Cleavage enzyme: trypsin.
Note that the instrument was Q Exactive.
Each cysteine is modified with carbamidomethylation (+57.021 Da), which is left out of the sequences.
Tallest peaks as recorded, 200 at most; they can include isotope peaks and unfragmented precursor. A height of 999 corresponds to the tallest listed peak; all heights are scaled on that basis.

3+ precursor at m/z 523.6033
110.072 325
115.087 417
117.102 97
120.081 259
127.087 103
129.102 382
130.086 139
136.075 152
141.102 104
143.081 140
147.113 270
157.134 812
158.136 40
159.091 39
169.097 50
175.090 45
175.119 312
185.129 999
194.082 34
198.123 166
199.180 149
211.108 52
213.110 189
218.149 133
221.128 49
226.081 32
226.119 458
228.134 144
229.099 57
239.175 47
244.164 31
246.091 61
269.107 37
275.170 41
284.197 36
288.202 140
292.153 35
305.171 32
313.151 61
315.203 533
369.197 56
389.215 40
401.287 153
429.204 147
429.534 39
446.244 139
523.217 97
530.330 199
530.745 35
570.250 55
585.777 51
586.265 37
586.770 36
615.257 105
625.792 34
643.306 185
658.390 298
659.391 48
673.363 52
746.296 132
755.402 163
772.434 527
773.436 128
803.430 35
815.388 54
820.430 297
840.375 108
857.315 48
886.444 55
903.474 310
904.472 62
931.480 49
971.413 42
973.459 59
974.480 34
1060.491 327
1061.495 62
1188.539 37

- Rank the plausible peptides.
  - ALVPQSSATMHMPAK	secure, 99%

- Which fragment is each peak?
  185.129 is b2; 157.134 is a2; 315.203 is y3; 129.102 is y1-H2O; 1060.491 is y10; 110.072 is Imm-H; 147.113 is y1; 643.306 is y12^2; 429.204 is y12^3; 130.086 is y1-NH3; 446.244 is y4; 218.149 is y2; 1061.495 is y10 isotope; 313.151 is internal PQS; 973.459 is y9; 815.388 is y7; 585.777 is y11-H2O^2; 158.136 is a2 isotope; 429.534 is y12^3 isotope; 1188.539 is y11; 586.265 is y11-NH3^2; 284.197 is b3; 586.770 is y11-NH3^2 isotope; 292.153 is y5^2; 530.745 is y10^2
Probable co-eluting peptide: VQFGNINAGK, 2+, precursor 524.28. Ions: 228.134 is b2; 275.170 is y3; 389.215 is y4; 673.363 is y7; 820.430 is y8